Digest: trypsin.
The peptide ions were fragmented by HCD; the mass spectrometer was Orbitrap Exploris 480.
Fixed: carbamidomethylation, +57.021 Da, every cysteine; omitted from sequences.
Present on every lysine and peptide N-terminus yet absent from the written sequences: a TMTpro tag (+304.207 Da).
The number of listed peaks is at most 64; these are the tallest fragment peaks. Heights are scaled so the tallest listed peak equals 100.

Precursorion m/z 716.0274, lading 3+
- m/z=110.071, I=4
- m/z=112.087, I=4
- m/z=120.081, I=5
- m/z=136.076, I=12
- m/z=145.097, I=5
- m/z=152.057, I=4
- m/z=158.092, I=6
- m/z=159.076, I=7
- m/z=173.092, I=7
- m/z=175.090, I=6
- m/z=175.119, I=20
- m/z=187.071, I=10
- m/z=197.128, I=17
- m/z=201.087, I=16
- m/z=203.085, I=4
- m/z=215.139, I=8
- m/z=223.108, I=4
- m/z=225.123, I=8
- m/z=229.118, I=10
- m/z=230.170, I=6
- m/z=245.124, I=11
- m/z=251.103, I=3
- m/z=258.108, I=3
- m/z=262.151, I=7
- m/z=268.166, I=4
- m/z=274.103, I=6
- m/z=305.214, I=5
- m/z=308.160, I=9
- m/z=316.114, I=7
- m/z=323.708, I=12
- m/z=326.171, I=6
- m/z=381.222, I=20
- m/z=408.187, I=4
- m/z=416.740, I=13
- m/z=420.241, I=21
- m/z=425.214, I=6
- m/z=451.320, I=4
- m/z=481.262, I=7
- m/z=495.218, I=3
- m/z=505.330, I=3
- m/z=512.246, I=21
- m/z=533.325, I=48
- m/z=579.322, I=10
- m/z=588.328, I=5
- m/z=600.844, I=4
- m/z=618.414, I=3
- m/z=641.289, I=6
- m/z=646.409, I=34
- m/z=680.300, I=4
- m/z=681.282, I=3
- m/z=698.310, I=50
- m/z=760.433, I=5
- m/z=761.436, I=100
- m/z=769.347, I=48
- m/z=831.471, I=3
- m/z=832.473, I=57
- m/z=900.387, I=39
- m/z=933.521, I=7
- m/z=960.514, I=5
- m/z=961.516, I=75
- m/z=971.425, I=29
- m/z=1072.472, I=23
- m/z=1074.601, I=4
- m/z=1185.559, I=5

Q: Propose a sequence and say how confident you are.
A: DLLDAELTAMAGESYSR
Estimated probability: 99%

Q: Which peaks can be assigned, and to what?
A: y1 at 175.119, y2 at 262.151, y3 at 425.214, y4 at 512.246, y5 at 641.289, y6 at 698.310, y7 at 769.347, y8 at 900.387, y9 at 971.425, y10 at 1072.472, y11 at 1185.559, b1 at 420.241, b2 at 533.325, b3 at 646.409, b4 at 761.436, b5 at 832.473, b6 at 961.516, b7 at 1074.601, y1-NH3 at 158.092, y2-NH3 at 245.124, y3-NH3 at 408.187, y4-NH3 at 495.218, y6-H2O at 680.300, y6-NH3 at 681.282, a2 at 505.330, a3 at 618.414, a6 at 933.521, TA-CO internal at 145.097, DA-CO internal at 159.076, TA internal at 173.092, AM-CO internal at 175.090, DA internal at 187.071, LT-H2O internal at 197.128, AE internal at 201.087, AM internal at 203.085, LT internal at 215.139, SY-CO internal at 223.108, LD internal at 229.118, SY internal at 251.103, AGE internal at 258.108, GES internal at 274.103, DAE internal at 316.114, imm. R-NH3 at 112.087, imm. Y at 136.076, tag ion at 305.214